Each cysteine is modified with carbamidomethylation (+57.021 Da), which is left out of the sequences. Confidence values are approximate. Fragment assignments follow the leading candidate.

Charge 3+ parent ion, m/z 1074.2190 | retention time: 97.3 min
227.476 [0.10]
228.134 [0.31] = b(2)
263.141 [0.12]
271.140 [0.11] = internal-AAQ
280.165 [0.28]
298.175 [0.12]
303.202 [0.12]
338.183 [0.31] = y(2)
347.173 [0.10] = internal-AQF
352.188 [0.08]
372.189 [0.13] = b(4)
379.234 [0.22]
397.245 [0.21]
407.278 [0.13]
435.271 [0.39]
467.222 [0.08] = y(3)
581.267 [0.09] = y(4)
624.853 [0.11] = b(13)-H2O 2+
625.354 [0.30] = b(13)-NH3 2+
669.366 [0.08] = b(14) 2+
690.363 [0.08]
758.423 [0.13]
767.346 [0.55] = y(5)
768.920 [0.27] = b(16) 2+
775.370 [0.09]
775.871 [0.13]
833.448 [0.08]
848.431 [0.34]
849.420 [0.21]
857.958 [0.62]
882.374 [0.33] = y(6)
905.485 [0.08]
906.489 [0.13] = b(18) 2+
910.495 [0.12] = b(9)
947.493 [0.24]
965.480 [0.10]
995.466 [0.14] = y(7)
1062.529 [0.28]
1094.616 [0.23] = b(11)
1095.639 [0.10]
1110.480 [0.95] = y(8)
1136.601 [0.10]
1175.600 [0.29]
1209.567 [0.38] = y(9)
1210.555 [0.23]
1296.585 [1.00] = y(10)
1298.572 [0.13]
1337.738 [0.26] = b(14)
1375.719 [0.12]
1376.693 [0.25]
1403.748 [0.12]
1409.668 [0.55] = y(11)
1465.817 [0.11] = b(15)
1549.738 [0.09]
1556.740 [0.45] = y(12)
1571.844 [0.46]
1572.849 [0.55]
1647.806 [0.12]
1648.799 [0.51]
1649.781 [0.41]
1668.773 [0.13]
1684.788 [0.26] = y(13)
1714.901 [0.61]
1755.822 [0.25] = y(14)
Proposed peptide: VQGSLEKPALATAAQAQFLSVDLDWNEYR
Estimated probability: 99%
Other contenders: none found
Molecular formula: C144H222N38O46
Precursor mass error: +4.7 ppm
Explained intensity: 47%
Protein: Tetratricopeptide repeat protein (MXAN_4870, Q1D2U5)
Organism: Myxococcus xanthus
Measured neutral mass: 3219.635 Da
Order taken from the database: V1-Q2, G3-S4, L5-A9, L10-A11, T12-A14, Y28-R29

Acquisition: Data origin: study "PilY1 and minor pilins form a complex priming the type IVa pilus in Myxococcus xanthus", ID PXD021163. The sample derives from Myxococcus xanthus DK 1622. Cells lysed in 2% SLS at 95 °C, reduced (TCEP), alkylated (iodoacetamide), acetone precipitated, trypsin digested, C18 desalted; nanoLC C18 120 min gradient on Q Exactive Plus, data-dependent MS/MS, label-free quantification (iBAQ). Sample conditions: strain: DK1622 derivative. Proteins were proteolysed with trypsin.